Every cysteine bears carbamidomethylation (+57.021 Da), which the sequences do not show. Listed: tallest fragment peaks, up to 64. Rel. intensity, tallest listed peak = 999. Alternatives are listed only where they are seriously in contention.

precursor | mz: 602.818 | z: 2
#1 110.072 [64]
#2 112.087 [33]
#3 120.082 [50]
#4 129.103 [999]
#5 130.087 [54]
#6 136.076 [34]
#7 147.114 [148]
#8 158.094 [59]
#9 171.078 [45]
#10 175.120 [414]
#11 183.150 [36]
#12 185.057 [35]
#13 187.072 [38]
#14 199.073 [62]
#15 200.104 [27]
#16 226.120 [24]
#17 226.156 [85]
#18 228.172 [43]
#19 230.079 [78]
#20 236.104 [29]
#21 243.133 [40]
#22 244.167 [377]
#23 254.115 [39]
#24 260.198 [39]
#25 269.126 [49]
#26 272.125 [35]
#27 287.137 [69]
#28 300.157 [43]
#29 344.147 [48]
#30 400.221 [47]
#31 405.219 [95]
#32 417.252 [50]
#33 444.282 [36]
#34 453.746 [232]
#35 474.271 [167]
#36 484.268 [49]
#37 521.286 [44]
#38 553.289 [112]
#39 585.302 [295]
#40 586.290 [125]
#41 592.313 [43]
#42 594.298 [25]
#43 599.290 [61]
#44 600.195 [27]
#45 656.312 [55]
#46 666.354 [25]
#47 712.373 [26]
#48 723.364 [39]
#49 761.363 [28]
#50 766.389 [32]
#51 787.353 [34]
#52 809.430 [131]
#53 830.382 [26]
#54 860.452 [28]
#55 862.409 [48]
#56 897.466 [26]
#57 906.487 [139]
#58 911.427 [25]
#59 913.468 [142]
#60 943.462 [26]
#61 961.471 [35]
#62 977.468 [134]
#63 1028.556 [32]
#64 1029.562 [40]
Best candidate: VKGDM(+15.99)DVSLPK, 0.99
Modified residues: oxidation on M5
Molecular formula: C51H89N13O18S
Monoisotopic mass: 1203.6169 Da
Explained intensity: 41%
Bond coverage: 6 of 10
Source protein: Neuroblast differentiation-associated protein AHNAK (AHNAK, Q09666)
Peak labels: y1-H2O at 129.103, y2 at 244.167, y1 at 147.114, y9-CH4SO at 913.468, y9 at 977.468, y10²⁺ at 553.289, y2-H2O at 226.156, y1-NH3 at 130.087, b4 at 400.221, y10-CH4SO²⁺ at 521.286, b2 at 228.172, y4 at 444.282, b9 at 961.471, b9-H2O at 943.462, b8-H2O at 830.382

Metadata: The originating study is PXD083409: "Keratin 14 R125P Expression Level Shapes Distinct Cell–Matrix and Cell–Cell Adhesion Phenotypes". The biological source of the sample is Homo sapiens. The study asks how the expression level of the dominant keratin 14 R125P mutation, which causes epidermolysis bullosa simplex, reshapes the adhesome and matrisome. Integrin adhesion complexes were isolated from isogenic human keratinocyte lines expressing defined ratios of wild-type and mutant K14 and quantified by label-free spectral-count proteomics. Digestion enzyme: trypsin. Acquired on Q Exactive HF.